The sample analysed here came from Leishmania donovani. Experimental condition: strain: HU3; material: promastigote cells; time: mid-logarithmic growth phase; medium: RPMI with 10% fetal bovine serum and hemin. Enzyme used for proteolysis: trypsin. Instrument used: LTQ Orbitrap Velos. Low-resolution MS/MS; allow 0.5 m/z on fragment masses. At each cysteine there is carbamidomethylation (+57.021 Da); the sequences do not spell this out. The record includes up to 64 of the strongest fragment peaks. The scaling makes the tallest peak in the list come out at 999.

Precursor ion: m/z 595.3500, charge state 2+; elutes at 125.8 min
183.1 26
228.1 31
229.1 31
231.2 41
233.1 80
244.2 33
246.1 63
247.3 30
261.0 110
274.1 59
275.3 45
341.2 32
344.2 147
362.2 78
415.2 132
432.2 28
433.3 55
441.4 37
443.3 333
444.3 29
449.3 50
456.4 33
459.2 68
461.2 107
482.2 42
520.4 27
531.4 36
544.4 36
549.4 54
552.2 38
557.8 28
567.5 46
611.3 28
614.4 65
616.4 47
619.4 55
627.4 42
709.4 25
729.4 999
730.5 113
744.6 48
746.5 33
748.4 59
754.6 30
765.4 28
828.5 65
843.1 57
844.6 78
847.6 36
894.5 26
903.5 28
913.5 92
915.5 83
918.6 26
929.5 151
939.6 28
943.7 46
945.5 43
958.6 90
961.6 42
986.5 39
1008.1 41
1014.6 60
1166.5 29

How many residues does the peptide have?
11 amino acid residues.

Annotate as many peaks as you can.
ion	m/z
y7	729.4
y8 +V	828.5
y8^2	415.2
y9 +T	929.5
b2 +LF	261.0
b3 +T	362.2
b4 +V	461.2
b7 +PST	746.5
b3-18	344.2
b4-18	443.3
b6-18	627.4
a2	233.1
a4	433.3
y7 iso1	730.5

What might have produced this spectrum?
LFTVPSTPSLK, almost certain